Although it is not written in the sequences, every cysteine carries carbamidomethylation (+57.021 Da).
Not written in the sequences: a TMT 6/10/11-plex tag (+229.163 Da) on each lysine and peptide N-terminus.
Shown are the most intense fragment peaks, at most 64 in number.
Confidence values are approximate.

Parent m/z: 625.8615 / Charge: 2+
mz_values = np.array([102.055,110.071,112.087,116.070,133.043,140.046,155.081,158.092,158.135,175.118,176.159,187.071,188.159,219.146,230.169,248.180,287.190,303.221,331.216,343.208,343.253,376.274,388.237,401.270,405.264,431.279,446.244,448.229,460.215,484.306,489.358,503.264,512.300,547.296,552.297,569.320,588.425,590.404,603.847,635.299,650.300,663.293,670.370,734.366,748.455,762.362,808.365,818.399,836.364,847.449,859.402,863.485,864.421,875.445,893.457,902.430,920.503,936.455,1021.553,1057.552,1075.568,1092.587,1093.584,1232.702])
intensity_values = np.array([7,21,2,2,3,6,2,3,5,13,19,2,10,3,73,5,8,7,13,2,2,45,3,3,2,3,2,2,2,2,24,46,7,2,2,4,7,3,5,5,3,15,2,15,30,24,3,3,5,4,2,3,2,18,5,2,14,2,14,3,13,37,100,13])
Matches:
* TGDCVIK (confidence 99%)
Mods: only the fixed ones; Molecular formula: C48[13C]8H97N11[15N]2O16S; Calculated monoisotopic mass: 1249.7106 Da; Error: -1.7 ppm; Explained intensity: 49%; Bonds covered: 6 of 6; Observed mass: 1249.708 Da; Residues the ladder does not order: none
Assigned peaks: 376.274 -> y1 +K; 489.358 -> y2 +I; 588.425 -> y3 +V; 748.455 -> y4 +C; 863.485 -> y5 +D; 920.503 -> y6 +G; 331.216 -> b1 +T; 388.237 -> b2 +G; 503.264 -> b3 +D; 663.293 -> b4 +C; 762.362 -> b5 +V; 875.445 -> b6 +I; 303.221 -> a1; 635.299 -> a4; 734.366 -> a5; 847.449 -> a6; 133.043 -> imm. C(cam); 230.169 -> intact tag

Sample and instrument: Species sampled: Nematostella vectensis. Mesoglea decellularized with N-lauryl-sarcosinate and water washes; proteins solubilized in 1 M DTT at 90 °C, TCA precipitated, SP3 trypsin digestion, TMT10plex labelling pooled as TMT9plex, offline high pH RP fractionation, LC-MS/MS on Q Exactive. Experimental condition: material: decellularized mesoglea (extracellular matrix). Proteolysis was carried out with trypsin. The peptides were measured on Q Exactive.